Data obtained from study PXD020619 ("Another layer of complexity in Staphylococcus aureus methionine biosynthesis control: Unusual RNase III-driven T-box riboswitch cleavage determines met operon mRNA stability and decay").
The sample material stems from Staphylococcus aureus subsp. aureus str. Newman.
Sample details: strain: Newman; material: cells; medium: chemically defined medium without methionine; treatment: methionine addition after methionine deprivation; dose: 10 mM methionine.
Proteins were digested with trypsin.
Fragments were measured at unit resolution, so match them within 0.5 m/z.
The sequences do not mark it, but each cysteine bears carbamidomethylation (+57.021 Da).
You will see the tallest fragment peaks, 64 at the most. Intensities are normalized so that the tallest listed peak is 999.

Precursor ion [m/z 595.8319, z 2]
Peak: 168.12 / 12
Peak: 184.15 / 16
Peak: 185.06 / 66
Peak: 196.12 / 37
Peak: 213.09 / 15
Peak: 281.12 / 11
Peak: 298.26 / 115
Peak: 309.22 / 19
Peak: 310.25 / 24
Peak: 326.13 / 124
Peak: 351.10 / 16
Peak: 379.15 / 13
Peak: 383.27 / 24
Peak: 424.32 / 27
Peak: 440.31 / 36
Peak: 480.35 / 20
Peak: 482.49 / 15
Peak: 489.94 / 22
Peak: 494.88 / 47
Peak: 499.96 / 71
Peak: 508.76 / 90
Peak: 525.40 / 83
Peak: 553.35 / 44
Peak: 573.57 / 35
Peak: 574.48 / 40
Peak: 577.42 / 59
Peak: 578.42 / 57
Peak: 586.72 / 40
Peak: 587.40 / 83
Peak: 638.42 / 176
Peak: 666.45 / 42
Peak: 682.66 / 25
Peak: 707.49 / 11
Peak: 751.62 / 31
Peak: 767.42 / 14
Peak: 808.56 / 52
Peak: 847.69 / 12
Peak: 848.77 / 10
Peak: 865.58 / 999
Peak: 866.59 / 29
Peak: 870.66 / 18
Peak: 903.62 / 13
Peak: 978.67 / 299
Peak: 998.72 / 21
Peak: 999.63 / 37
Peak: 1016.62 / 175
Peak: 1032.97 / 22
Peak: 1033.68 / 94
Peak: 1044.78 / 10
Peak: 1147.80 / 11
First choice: (+26)-WLGGLLTNYK (likely) / (+26)-WLGGILTNYK (unlikely)
Mass alone cannot separate the I and L versions.
Matched peaks (first sequence): a1 185.06, a2 298.26, y2 310.25, b2 326.13, b3 383.27, y3 424.32, b4 440.31, y9^2 489.94, y4 525.40, b5 553.35, y5 638.42, b6 666.45, y6 751.62, y7 808.56, y8 865.58, y8 13C 866.59, y9 978.67, a9 1016.62